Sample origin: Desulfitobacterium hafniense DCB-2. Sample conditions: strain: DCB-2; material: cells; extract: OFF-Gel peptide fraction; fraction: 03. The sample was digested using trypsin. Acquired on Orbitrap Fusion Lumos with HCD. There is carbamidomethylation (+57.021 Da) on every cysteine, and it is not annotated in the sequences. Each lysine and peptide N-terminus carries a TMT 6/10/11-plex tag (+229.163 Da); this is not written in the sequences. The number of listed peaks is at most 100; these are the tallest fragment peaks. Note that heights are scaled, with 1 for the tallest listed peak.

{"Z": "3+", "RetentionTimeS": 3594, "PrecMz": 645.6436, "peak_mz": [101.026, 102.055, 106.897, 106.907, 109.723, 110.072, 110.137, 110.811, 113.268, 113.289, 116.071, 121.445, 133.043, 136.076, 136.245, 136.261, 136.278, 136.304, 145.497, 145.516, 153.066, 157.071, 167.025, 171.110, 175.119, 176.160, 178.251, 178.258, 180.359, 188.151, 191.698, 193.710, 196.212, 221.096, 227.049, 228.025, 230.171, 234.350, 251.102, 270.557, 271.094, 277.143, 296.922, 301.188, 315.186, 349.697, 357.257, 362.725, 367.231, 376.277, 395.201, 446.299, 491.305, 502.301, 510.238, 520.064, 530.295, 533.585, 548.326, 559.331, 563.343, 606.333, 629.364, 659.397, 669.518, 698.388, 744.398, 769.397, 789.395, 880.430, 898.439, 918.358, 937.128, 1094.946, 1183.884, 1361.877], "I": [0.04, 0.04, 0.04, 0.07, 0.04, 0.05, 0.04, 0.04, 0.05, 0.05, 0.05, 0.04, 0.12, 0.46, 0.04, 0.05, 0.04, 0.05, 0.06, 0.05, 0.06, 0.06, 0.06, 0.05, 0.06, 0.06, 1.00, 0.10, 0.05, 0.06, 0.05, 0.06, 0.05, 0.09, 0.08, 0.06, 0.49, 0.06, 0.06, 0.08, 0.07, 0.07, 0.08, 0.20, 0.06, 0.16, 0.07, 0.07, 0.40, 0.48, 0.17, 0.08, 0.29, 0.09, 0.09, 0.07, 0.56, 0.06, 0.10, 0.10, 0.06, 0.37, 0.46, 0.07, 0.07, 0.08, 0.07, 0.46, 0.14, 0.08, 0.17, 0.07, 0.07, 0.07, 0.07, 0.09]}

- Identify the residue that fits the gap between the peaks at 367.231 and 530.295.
  Between the peaks lies a gap of 163.064, matching tyrosine (Y), for which the residue mass is 163.063.

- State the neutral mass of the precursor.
  With 1.00728 as the proton mass, (m/z − 1.00728) × 3 = 1933.909 Da.

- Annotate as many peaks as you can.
  - imm. E, 102.055
- imm. H, 110.072
- imm. C(cam), 133.043
- imm. Y, 136.076
- tag ion, 230.171
- b3(2+), 315.186
- b1, 367.231
- y1, 376.277
- b4(2+), 395.201
- y2, 491.305
- a2, 502.301
- b6-H2O(2+), 510.238
- b2, 530.295
- y3, 606.333
- b3, 629.364
- y4, 769.397
- b4, 789.395
- y5-H2O, 880.430
- y5, 898.439

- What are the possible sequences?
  {"HYVCM(+15.99)TEYDDK": 0.99}

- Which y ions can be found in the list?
  y1, y2, y3, y4 and y5.

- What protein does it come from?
  2,3-bisphosphoglycerate-independent phosphoglycerate mutase (gpmI, B8FXW0), residues 287 to 297.